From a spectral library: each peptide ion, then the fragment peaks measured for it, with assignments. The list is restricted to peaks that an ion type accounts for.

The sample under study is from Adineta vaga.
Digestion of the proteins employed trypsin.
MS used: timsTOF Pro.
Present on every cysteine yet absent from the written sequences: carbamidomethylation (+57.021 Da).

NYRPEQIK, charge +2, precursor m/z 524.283
250.12 = 6 <a2>
260.20 = 5 <y2>
278.11 = 2 <b2>
330.66 = 2 <b5^2+>
355.16 = 8 <internal-PEQ>
370.25 = 3 <y3-H2O>
371.23 = 4 <y3-NH3>
388.26 = 2 <y3>
394.69 = 8 <b6^2+>
406.22 = 4 <a3>
417.19 = 6 <b3-NH3>
434.22 = 19 <b3>
467.26 = 3 <y7^2+>
511.27 = 6 <internal-RPEQ>
515.28 = 2 <precursor-H2O^2+>
515.77 = 14 <precursor-NH3^2+>
517.30 = 3 <y4>
614.35 = 19 <y5>
632.32 = 14 <a5>
643.28 = 12 <b5-NH3>
660.31 = 70 <b5>
753.42 = 9 <y6-NH3>
760.38 = 26 <a6>
770.45 = 9 <y6>
771.34 = 9 <b6-NH3>
788.37 = 100 <b6>
873.46 = 47 <a7>
884.43 = 3 <b7-NH3>
901.45 = 23 <b7>
916.48 = 2 <y7-NH3>
933.52 = 5 <y7>
P(correct): 0.99

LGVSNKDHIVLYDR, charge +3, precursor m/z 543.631
453.21 = 29 <y3>
458.25 = 9 <y7^2+>
566.29 = 64 <y4>
665.36 = 100 <y5>
671.85 = 25 <y11-NH3^2+>
680.36 = 83 <y11^2+>
696.36 = 16 <b7-H2O>
729.89 = 27 <y12^2+>
749.40 = 10 <y13-H2O^2+>
749.89 = 25 <y13-NH3^2+>
758.40 = 66 <y13^2+>
758.90 = 73 <y13^2+ M+1>
778.44 = 38 <y6>
851.44 = 26 <b8>
915.51 = 43 <y7>
1030.54 = 34 <y8>
P(correct): 0.99